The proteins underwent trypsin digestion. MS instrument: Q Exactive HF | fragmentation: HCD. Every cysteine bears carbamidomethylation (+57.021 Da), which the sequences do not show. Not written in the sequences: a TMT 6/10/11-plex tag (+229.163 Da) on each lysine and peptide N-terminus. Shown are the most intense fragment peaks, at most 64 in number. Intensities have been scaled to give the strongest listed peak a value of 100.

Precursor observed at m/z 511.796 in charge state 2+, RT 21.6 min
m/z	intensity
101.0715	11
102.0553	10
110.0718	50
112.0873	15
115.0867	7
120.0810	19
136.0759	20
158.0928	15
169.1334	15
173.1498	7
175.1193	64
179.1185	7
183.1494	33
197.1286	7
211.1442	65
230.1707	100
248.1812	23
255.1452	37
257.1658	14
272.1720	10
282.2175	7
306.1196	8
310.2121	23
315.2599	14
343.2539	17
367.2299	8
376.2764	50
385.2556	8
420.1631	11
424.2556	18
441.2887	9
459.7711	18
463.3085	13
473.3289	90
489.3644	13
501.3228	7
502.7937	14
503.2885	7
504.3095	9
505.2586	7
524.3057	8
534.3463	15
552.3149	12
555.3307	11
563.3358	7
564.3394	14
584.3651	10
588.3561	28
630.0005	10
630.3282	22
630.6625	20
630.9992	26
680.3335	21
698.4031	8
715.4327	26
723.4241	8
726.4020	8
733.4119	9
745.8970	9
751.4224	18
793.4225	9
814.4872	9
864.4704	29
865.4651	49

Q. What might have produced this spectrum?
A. ISASYPR (high)

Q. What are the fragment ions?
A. imm. R-NH3 = 112.0873, imm. Y = 136.0759, y1-NH3 = 158.0928, y1 = 175.1193, tag ion = 230.1707, y2-NH3 = 255.1452, y2 = 272.1720, a1 = 315.2599, b1 = 343.2539, a3 = 473.3289, b3 = 501.3228, p-H2O++ = 502.7937, p-NH3++ = 503.2885, b4 = 588.3561, y6 = 680.3335, a5 = 723.4241, b5-H2O = 733.4119, b5 = 751.4224